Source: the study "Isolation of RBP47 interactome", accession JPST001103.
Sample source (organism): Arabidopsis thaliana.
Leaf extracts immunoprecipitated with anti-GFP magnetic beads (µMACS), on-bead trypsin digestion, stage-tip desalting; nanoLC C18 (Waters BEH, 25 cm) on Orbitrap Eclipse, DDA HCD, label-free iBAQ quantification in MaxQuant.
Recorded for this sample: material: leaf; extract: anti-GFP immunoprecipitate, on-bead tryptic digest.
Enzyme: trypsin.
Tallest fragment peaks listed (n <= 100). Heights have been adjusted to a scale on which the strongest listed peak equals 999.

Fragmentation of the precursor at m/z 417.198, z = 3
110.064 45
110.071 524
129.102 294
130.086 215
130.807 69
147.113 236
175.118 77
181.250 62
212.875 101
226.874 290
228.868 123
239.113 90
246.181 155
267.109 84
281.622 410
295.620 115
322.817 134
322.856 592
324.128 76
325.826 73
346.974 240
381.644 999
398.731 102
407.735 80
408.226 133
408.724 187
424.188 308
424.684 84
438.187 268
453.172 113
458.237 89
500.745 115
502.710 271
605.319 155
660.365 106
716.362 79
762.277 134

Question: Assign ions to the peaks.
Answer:
| m/z | ion |
|---|---|
| 147.113 | y1 |
| 246.181 | y2 |
| 660.365 | y6 |
| 267.109 | b2 |
| 453.172 | b4 |
| 295.620 | b5++ |
| 324.128 | b6++ |
| 762.277 | b7 |
| 381.644 | b7++ |
| 438.187 | b8++ |
| 502.710 | b9++ |
| 129.102 | y1-H2O |
| 130.086 | y1-NH3 |
| 239.113 | a2 |
| 110.071 | imm(H) |

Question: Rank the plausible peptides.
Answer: HEEGHGDLEVK (high)

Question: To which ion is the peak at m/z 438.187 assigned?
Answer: Identity of m/z 438.187: b8++ - the first 8 residues (HEEGHGDL), charge 2+.

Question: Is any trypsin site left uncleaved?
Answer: The peptide contains none.

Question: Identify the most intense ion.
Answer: m/z 381.644 = b7++; the first 7 residues (HEEGHGD), charge 2+.